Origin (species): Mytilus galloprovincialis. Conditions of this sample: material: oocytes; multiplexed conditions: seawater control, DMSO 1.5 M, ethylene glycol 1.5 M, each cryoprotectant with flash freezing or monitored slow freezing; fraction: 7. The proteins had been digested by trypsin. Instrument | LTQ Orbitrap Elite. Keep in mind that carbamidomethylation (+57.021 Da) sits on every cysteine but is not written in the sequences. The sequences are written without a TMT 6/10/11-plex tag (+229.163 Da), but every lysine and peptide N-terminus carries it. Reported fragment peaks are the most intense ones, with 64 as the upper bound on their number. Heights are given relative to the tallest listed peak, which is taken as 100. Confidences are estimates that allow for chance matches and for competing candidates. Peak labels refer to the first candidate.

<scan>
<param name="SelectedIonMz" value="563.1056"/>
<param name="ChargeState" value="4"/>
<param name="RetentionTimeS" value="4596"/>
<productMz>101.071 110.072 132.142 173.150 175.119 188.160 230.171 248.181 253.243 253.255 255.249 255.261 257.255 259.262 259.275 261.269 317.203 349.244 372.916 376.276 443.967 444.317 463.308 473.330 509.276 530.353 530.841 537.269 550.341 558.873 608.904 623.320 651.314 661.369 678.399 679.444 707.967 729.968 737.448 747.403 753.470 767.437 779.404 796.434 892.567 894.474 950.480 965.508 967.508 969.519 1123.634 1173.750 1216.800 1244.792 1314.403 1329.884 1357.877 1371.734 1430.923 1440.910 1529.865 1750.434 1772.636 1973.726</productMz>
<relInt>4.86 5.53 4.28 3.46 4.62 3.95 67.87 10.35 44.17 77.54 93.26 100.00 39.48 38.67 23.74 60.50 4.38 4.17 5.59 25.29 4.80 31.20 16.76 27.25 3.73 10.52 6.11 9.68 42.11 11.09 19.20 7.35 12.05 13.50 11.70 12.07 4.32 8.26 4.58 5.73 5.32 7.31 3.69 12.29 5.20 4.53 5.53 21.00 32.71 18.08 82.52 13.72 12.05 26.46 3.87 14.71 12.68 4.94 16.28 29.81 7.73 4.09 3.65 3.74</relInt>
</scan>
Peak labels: 376.276 (y1 +K); 463.308 (y2 +S); 550.341 (y3 +S); 678.399 (y4 +Q); 558.873 (b4(2+)); 372.916 (b4(3+)); 1173.750 (b5 +G); 1244.792 (b6 +A); 1357.877 (b7 +L); 679.444 (b7(2+)); 729.968 (b8(2+) +T); 661.369 (y4-17); 1440.910 (b8-18); 1216.800 (a6); 1329.884 (a7); 101.071 (Imm-Q); 230.171 (whole tag)
Possible peptides: {"KKGN[Deamidated]GALTLQSSK": 0.98}
Calculated mass: 2248.3926 Da
Error: +0.3 ppm
Cleavages seen: 9 of 12
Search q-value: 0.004
Protein match: Profilin (MGAL_10B003541, A0A8B6DWF4)
Species: Mytilus galloprovincialis